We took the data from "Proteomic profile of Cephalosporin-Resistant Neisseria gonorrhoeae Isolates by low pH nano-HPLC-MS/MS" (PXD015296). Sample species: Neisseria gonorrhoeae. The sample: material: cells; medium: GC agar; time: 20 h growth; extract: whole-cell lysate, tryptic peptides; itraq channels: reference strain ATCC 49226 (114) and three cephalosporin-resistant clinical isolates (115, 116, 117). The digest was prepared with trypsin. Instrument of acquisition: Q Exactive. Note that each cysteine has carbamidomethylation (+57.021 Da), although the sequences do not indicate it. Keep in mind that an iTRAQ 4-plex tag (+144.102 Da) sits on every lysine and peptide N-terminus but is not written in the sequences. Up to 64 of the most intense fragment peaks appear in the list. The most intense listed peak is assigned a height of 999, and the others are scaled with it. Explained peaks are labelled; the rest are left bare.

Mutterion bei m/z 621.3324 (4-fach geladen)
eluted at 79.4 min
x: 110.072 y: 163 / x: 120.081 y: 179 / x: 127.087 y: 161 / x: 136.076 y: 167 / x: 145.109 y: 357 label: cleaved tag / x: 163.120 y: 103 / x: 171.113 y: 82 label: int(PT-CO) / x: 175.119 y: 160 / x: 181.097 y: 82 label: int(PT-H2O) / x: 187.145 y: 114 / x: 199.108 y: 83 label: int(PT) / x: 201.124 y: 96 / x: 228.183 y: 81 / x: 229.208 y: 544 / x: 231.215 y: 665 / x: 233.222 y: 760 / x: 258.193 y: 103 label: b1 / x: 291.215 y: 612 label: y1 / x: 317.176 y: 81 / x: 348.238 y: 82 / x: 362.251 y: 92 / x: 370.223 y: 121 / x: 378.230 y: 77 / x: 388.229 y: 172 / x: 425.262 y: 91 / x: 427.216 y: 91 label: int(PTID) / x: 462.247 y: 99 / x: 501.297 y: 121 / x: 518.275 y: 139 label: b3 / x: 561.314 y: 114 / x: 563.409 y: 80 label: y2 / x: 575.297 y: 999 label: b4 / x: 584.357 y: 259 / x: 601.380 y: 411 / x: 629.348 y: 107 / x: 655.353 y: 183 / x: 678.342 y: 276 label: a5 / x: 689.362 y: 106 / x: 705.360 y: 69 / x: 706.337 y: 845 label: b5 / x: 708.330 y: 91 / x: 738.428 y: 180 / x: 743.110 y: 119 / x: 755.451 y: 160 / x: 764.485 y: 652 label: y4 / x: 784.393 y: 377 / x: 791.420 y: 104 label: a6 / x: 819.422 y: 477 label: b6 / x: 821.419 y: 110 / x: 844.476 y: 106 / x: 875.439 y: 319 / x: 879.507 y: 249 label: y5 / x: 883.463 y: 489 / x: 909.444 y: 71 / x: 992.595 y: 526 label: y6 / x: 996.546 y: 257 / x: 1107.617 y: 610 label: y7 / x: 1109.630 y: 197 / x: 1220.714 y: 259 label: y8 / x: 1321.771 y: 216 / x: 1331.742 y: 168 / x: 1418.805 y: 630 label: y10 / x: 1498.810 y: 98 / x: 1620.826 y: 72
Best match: LMEGMLMNPTIDLDSNKK
Certainty: near certain
Runners-up: n/a
PTMs: only the fixed ones | Formula: C98[13C]9H184N25[15N]3O32S3 | Calculated mass: 2481.3007 Da | Precursor error: -0.1 ppm | Explained intensity: 46% | Backbone bonds with an ion: 13 of 17 | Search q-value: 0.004 | Protein match: Pilus assembly protein PilV (NGO_0453, Q5F9E5) | Position in protein: 62-79 | Termini: one end was not made by the enzyme | Order not shown by the fragments: M2-E3, M7-N8, P9-T10, S15-N16